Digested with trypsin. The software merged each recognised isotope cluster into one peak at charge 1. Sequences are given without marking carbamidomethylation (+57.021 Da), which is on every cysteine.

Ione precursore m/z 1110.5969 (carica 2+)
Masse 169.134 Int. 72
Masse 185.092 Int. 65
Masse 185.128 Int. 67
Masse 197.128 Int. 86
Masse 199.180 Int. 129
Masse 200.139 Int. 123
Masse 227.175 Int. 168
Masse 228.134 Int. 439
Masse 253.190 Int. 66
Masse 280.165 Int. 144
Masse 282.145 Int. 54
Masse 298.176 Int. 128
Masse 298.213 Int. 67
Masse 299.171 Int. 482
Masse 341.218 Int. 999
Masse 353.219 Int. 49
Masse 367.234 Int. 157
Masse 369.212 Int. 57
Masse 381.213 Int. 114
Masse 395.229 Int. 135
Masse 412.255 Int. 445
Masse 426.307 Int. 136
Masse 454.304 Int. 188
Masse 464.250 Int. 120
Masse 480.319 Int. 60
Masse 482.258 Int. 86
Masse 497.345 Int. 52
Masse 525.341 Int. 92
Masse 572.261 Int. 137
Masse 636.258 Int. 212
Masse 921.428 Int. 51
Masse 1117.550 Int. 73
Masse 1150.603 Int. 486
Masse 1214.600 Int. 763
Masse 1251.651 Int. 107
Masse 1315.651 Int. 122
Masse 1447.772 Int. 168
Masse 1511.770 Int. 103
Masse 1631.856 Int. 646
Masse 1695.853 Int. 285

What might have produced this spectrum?
IINLAPSPVTPPVATLPGM[Oxidation]CR
Assignment confidence: 0.99

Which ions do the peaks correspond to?
636.258 (y_5) | 921.428 (y_8) | 1117.550 (y_10) | 1214.600 (y_11) | 1315.651 (y_12) | 1511.770 (y_14) | 1695.853 (y_16) | 227.175 (b_2) | 341.218 (b_3) | 454.304 (b_4) | 525.341 (b_5) | 572.261 (y_5-64) | 1150.603 (y_11-64) | 1251.651 (y_12-64) | 1447.772 (y_14-64) | 1631.856 (y_16-64) | 199.180 (a_2) | 426.307 (a_4) | 497.345 (a_5) | 169.134 (internal-PV-28) | 185.092 (internal-PS) | 185.128 (internal-LA) | 197.128 (internal-PV) | 200.139 (internal-IN-28) | 228.134 (internal-IN) | 280.165 (internal-PVT-18) | 282.145 (internal-PSP) | 298.176 (internal-PVT) | 299.171 (internal-NLA) | 369.212 (internal-LAPS) | 381.213 (internal-PSPV) | 395.229 (internal-PVTP) | 412.255 (internal-INLA) | 482.258 (internal-PSPVT)

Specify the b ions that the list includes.
b2, b3, b4 and b5.

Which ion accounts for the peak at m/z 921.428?
The ion y_8 gives the peak at m/z 921.428; it corresponds to the last 8 residues (ATLPGMCR), charge 1+.

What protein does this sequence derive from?
Phosphatidylinositol-4,5-bisphosphate 4-phosphatase (LOC118281742, A0A2H1VUJ5, Spodoptera frugiperda), residues 110 to 130.

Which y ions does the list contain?
y5, y8, y10, y11, y12, y14 and y16.